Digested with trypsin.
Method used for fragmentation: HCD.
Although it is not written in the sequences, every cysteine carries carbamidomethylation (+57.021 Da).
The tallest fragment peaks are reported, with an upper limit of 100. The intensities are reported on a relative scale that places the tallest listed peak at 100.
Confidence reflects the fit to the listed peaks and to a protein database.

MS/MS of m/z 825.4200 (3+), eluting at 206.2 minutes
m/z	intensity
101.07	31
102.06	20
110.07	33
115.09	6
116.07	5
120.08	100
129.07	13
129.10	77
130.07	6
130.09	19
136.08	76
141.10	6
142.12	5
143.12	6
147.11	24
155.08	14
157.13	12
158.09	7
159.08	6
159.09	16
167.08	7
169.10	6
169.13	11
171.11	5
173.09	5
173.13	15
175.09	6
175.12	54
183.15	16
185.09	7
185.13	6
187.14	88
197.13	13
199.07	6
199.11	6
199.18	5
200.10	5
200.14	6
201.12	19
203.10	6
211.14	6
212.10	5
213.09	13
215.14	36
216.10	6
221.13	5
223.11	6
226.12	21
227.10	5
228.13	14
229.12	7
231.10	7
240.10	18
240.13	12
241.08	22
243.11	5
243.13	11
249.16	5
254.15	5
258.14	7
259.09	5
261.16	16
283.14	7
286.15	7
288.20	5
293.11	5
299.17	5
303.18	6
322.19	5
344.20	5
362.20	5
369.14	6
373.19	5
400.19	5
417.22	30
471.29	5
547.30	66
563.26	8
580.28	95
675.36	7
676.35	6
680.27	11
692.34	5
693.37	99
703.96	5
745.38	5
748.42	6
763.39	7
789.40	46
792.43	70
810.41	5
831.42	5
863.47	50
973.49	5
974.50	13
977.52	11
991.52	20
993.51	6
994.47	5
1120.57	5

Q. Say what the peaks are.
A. 101.07: imm(Q), 102.06: imm(E), 120.08: imm(F), 136.08: imm(Y), 143.12: int(AV-CO), 157.13: int(LA-CO), 158.09: y1-NH3, 159.08: int(AS), 171.11: int(AV), 175.12: y1, 185.13: int(LA), 187.14: a2, 197.13: b2-H2O, 200.10: int(QA), 203.10: int(TE-CO), 213.09: int(TE-H2O), 215.14: b2, 231.10: int(TE), 240.13: int(EK-H2O), 241.08: int(EE-H2O), 243.11: int(NQ), 258.14: int(EK), 259.09: int(EE), 286.15: y2-NH3, 293.11: int(YE), 299.17: int(QAV), 303.18: y2, 400.19: y3-NH3, 417.22: y3, 563.26: y4-NH3, 580.28: y4, 693.37: y5, 748.42: b6, 792.43: y6, 863.47: y7, 974.50: y8-NH3, 977.52: b9, 991.52: y8, 1120.57: y9

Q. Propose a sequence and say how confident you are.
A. TIYEKLASAFTEEQAVLYNQR
Conf.: very likely
Close rivals: none found

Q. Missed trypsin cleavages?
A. The enzyme failed to cut after K5, giving a count of 1.